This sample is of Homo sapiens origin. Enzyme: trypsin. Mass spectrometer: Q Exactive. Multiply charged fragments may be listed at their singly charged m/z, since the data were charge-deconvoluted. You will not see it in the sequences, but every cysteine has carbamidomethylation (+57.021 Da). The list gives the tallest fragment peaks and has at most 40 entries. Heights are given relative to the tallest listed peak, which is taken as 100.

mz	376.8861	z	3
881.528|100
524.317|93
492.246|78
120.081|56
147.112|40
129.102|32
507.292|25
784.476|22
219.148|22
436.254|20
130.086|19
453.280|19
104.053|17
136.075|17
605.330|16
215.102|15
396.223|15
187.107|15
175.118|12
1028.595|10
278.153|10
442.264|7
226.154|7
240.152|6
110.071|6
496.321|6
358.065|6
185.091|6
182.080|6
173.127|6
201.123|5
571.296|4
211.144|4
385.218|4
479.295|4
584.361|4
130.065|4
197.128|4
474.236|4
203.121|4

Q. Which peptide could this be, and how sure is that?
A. KPLNALDVMK [99%]

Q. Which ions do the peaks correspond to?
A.
imm M	104.05
y1-H2O	129.10
y1-NH3	130.09
y1	147.11
internal DV-CO	187.11
internal PL	211.14
internal DV	215.10
b2	226.15
y2	278.15
internal PLNA	396.22
b4-NH3	436.25
b4	453.28
y4-H2O	474.24
y4	492.25
a5	496.32
b5-NH3	507.29
b5	524.32
y5	605.33

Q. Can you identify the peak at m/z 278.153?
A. m/z 278.153 is assigned as y2, that is, the last 2 residues (MK), charge 1+.

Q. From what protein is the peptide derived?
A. Synaptopodin-2 (SYNPO2, Q9UMS6), residues 957 to 966.

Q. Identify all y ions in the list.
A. y1, y2, y4 and y5.